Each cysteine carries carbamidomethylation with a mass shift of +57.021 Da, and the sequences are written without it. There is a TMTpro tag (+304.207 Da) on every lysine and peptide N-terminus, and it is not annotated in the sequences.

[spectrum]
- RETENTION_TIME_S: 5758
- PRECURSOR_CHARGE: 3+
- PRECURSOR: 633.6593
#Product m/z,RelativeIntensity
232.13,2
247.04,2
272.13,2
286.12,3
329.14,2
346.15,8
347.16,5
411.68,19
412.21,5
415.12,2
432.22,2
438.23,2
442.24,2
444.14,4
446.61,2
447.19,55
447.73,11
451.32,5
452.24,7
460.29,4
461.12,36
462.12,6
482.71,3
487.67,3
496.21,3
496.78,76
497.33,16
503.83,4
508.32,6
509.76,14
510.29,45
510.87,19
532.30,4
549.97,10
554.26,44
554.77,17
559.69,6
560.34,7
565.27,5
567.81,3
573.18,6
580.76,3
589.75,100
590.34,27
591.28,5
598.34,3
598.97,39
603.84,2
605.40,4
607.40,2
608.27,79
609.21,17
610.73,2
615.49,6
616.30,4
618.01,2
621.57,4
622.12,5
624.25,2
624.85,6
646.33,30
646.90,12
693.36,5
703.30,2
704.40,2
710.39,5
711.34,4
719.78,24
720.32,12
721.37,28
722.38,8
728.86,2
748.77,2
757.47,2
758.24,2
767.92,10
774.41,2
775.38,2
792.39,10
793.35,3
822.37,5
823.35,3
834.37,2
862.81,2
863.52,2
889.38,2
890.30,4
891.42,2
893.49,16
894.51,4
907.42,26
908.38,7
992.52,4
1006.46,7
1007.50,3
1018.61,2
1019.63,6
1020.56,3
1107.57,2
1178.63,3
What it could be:
#1 M[+15.9949]LQEAVDALFDNGR, 99%
PTMs: oxidation on M1
Formula: C75[13C]7H132N20[15N]2O27S
Backbone bonds with an ion: 12 of 13
Species: Streptomyces formicae
Measured neutral mass: 1897.956 Da
Residues whose order the peaks leave open: G13-R14
Peak assignments:
232.13  y2
346.15  y3
411.68  b4++
444.14  y4-NH3
447.19  b5++
452.24  b1
461.12  y4
462.12  y4 M+1
496.78  b6++
503.83  y9++
554.26  b7++
565.27  b2
589.75  b8++
608.27  y5
609.21  y5 M+1
646.33  b9++
693.36  b3
703.30  y6-H2O
719.78  b10++
721.37  y6
722.38  y6 M+1
774.41  y7-H2O
792.39  y7
793.35  y7 M+1
822.37  b4
823.35  b4 M+1
889.38  y8-H2O
893.49  b5
894.51  b5 M+1
907.42  y8
908.38  y8 M+1
992.52  b6
1006.46  y9
1007.50  y9 M+1
1107.57  b7
1178.63  b8

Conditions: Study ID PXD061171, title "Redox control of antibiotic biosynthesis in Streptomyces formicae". Taxonomy: Streptomyces formicae. Peptides were produced with trypsin as the protease. Measured on Orbitrap Eclipse (CID). Fragment tolerance: 0.5 m/z.